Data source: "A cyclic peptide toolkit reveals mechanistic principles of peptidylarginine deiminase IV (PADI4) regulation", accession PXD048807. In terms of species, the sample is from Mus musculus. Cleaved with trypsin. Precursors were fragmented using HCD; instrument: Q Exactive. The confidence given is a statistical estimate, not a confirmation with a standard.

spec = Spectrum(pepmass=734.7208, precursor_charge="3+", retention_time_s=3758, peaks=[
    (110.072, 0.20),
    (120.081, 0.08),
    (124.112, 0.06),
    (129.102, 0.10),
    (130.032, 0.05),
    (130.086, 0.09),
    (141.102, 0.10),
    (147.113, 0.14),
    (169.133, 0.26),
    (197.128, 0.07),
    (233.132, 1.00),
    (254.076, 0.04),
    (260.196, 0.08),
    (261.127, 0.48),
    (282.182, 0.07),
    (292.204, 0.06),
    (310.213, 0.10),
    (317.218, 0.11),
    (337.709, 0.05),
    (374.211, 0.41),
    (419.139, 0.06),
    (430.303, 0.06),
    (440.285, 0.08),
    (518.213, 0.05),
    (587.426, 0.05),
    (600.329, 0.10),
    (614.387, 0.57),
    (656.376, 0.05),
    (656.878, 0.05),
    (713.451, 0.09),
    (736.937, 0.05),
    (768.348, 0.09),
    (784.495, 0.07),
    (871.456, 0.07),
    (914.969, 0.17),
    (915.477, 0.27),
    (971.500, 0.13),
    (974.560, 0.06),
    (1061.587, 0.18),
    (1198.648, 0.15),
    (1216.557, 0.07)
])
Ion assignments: {"147.113": "y1 +K", "260.196": "y2 +L", "317.218": "y3 +G", "430.303": "y4 +L", "614.387": "y6 +PS", "713.451": "y7 +V", "784.495": "y8 +A", "974.560": "y9 +W[Trp->Kynurenin]", "1061.587": "y10 +S", "1198.648": "y11 +H", "656.376": "y12(2+) +L", "871.456": "y16(2+)", "914.969": "y17(2+) +S", "971.500": "y18(2+) +I", "261.127": "b2 +M[Oxidation]L", "374.211": "b3 +I", "129.102": "y1-H2O", "130.086": "y1-NH3", "197.128": "b2-CH4SO", "310.213": "b3-CH4SO", "233.132": "a2", "419.139": "internal-SSED", "110.072": "immonium H", "656.878": "y12(2+) 13C", "915.477": "y17(2+) 13C"}
Potential peptides:
- M[Oxidation]LISSEDVLHSW[Trp->Kynurenin]AVPSLGLK, 0.90
Formula: C98H160N24O31S | Calculated mass: 2201.1402 Da | Explained intensity: 79% | Bonds covered: 14 of 19 | Measured neutral mass: 2201.141 Da | Residues the ladder does not order: M1-L2, S5-V8, P15-S16